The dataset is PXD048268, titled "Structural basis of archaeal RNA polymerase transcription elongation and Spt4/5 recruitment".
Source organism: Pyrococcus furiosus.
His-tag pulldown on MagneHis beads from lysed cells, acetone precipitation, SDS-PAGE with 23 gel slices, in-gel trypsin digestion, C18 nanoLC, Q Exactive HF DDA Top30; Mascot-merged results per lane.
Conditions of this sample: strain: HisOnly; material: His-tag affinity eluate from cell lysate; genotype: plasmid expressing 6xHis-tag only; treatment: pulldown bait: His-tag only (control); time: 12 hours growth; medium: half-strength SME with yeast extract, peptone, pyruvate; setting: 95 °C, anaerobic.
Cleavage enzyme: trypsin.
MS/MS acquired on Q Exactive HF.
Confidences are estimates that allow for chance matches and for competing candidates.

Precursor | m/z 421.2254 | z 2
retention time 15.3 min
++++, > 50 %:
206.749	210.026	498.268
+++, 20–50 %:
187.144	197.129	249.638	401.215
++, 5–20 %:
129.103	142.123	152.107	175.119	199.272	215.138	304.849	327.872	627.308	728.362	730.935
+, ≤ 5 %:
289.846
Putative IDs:
- LTEPPER: 0.99
Chemical formula: C36H60N10O13; Explained intensity: 51%; Backbone bonds with an ion: 5 of 6; From protein: cysteine desulfurase (PF0164, Q8U4C4); Location: 257-263; Observed mass: 840.436 Da; Stretches of unproven order: P5-E6
Fragment matches: y1 175.119 | a2 187.144 | b2-H2O 197.129 | b2 215.138 | y4 2+ 249.638 | y3 401.215 | y4 498.268 | y5 627.308 | y6 728.362